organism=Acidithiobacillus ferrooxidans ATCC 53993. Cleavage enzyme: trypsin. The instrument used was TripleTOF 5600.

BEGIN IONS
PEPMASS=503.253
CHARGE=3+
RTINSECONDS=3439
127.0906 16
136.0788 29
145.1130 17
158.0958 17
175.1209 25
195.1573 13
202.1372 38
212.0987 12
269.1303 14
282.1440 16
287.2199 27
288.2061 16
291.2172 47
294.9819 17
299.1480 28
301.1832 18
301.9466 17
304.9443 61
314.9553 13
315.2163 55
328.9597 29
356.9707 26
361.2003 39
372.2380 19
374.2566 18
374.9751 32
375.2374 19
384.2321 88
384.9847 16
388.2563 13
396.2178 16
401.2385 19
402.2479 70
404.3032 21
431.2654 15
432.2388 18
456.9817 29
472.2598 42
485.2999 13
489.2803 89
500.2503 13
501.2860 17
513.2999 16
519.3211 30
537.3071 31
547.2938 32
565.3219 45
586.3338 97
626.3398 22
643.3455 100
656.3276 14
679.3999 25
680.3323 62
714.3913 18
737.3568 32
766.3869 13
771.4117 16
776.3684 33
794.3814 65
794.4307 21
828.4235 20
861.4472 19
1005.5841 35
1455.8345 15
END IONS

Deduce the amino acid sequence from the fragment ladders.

The precursor is at m/z 503.253, its charge is 3+, and its neutral mass is 1506.737 Da.

Start at 19.018 (water plus a proton) and follow the y series from the C-terminus:
y1 175.1209: +156.1031 = R
y2 288.2061: +113.0852 = L/I
y3 375.2374: +87.0313 = S
y4 489.2803: +114.0429 = N
y5 586.3338: +97.0535 = P
y6 643.3455: +57.0117 = G
y7 714.3913: +71.0458 = A
y8 771.4117: +57.0204 = G
y9 828.4235: +57.0118 = G
The whole peptide (MH+) lies 679.32 above the last y ion, matching a stretch of undetermined residues

b series, reading in from the N-terminus, initial value a proton (1.007):
b2 315.2163: +314.2090 = a gap (could be A + V, or G + L/I, after taking off the terminal +144.10, in either order)
b3 402.2479: +87.0316 = S
b5 680.3323: +278.0844 = a gap (could be D + Y, or M + M(+15.99), in either order)
b6 737.3568: +57.0245 = G
b7 794.3814: +57.0246 = G

That gives <gap 314.2090>S<gap 278.0844>GGAGPNSLR; these steps do not settle the rest. Each L may be isoleucine.

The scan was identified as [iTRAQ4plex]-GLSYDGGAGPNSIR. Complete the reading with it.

- [iTRAQ4plex]-GL: calculated 314.208, observed 314.2090
- YD: calculated 278.090, observed 278.0844
Whole peptide: calculated 1506.755 Da, measured 1506.737.

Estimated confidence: high
Assignments:
643.3455  y6
586.3338  y5
489.2803  y4
384.2321  b3-H2O
402.2479  b3
794.3814  b7
680.3323  b5
315.2163  b2
472.2598  y4-NH3
776.3684  b7-H2O
547.2938  b4-H2O
737.3568  b6
287.2199  a2
175.1209  y1
828.4235  y9
375.2374  y3
374.2566  a3
714.3913  y7
771.4117  y8
288.2061  y2
766.3869  a7